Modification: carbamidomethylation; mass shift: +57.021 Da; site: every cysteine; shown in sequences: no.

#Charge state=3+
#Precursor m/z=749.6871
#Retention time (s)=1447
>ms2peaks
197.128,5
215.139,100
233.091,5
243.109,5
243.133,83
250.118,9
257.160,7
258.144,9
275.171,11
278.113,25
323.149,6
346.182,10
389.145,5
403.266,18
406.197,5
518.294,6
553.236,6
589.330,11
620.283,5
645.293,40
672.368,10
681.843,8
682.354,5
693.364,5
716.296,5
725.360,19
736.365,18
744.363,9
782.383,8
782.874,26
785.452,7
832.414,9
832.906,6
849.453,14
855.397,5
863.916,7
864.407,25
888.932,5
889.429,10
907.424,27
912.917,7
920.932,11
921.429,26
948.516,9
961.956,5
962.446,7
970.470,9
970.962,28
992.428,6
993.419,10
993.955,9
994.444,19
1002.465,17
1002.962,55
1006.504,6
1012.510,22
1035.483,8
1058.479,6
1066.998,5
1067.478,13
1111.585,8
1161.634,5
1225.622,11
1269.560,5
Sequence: LEYNYN[Deamidated]SHNVYIM[Oxidation]ADKQK
Posterior probability: 75%
Alternatives: LEYN[Deamidated]YNSHNVYIM[Oxidation]ADKQK, probability 20%
Labelled peaks, assuming the first: {"y2": 275.17, "y3": 403.27, "y4": 518.29, "y5": 589.33, "y6": 736.37, "y7": 849.45, "y8": 1012.51, "y9": 1111.59, "y10": 1225.62, "y11++": 681.84, "y12++": 725.36, "y13++": 782.87, "y14++": 864.41, "y15++": 921.43, "y16++": 1002.96, "y17++": 1067.48, "b2": 243.13, "b3": 406.20, "y2-H2O": 257.16, "y2-NH3": 258.14, "y6-CH4SO": 672.37, "y7-CH4SO": 785.45, "y7-NH3": 832.41, "y8-CH4SO": 948.52, "y12-CH4SO++": 693.36, "y14-H2O++": 855.40, "y15-CH4SO++": 889.43, "y15-NH3++": 912.92, "y16-CH4SO++": 970.96, "y16-H2O++": 993.96, "y16-NH3++": 994.44, "y17-CH4SO++": 1035.48, "y17-H2O++": 1058.48, "a2": 215.14, "int(YN-CO)": 250.12, "int(YN)": 278.11}

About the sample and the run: The biological material was derived from Nicotiana benthamiana. Recorded for this sample: material: leaf; treatment: AZD-8055 (TOR inhibitor); dose: 10 µM. The peptides come from proteins digested with trypsin. MS/MS on Q Exactive, fragmentation by HCD.